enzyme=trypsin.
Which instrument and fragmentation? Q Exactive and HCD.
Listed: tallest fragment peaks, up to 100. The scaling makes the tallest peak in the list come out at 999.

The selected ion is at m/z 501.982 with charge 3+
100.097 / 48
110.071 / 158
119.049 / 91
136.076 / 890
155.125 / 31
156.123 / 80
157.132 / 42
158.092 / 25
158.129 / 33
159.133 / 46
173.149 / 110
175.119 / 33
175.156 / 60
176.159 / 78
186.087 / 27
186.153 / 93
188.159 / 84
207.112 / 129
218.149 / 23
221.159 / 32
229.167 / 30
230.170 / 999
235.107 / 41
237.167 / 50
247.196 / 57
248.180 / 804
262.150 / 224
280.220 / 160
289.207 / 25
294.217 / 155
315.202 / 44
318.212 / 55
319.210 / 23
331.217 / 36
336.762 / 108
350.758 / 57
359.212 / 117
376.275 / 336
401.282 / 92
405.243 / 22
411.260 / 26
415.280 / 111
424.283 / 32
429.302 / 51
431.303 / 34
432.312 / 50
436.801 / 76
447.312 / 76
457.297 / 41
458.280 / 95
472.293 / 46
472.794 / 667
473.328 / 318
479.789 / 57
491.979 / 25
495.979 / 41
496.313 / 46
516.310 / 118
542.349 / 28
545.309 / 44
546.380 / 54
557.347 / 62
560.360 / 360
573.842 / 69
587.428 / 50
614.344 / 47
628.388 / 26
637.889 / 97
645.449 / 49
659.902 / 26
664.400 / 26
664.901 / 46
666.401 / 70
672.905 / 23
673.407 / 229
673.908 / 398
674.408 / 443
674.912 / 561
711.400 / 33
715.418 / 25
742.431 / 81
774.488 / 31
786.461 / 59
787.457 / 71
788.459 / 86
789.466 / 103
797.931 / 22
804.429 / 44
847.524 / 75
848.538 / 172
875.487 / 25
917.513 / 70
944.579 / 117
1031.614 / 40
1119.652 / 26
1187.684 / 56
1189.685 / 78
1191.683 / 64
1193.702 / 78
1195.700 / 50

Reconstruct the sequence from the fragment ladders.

The precursor, m/z 501.982 with charge state 3+, has neutral mass 1502.924 Da.

y ladder from the C-terminus, baseline water + proton = 19.018:
y1 376.275: +357.257 = K(+229.16)
y2 473.328: +97.053 = P
y3 560.360: +87.032 = S
y5 804.429: +244.069 = maybe D + E, or M(+15.99) + P; order not shown
y6 917.513: +113.084 = L/I
The last y ion falls 586.42 short of MH+, which corresponds to K(+229.16) with the terminal +229.16

b ions in order from the N-terminus, measured from a proton (1.007):
b1 587.428: +586.421 = K(+229.16) with the terminal +229.16
b? 944.579: +357.151 = an unresolved gap
b? 1031.614: +87.035 = S
The whole peptide (MH+ - H2O) lies 454.31 above the last b ion, matching maybe K(+229.16) + P; order not shown

Together the steps give [TMT6plex]-K[TMT6plex]L[244.069 Da]SPK[TMT6plex], with each open stretch written as its mass. L stands for leucine or isoleucine, which have the same mass.

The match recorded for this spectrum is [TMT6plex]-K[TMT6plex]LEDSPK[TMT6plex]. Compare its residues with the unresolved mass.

The gap of 244.069 is ED, calculated 244.070.
The whole peptide comes to 1502.928 Da, against 1502.924 measured.

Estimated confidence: 99%
Identified fragments: whole tag = 230.17, y2++ = 237.17, b1++ = 294.22, b2++ = 350.76, y1 = 376.28, b3++ = 415.28, b4++ = 472.79, y2 = 473.33, precursor-H2O+++ = 495.98, precursor-H2O+++ isotope = 496.31, b5++ = 516.31, y3-H2O = 542.35, y3 = 560.36, b1 = 587.43, y5 = 804.43, y6 = 917.51, b4 = 944.58, b5 = 1031.61